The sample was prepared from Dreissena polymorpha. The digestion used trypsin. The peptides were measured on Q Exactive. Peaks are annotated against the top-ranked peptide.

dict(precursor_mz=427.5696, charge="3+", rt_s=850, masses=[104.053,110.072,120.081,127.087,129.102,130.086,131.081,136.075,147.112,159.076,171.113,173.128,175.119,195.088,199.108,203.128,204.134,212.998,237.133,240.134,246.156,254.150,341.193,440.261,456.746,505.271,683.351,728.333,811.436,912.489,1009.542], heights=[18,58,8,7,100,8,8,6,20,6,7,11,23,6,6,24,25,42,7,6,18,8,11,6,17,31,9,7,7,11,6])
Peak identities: y1 = 147.112, y2 = 204.134, y3 = 341.193, y4 = 440.261, y6 = 683.351, y7 = 811.436, y8 = 912.489, y8++ = 456.746, y9 = 1009.542, y9++ = 505.271, b2 = 159.076, y1-H2O = 129.102, y1-NH3 = 130.086, b3-H2O = 254.150, a2 = 131.081, internal PT-CO = 171.113, internal HG = 195.088, internal PT = 199.108, internal VH = 237.133, imm. H = 110.072
Interpretation: ASIPTKQDVHGK
ID confidence: near certain
Calculated monoisotopic mass: 1279.6884 Da; Precursor mass error: -1.2 ppm; Measured neutral mass: 1279.687 Da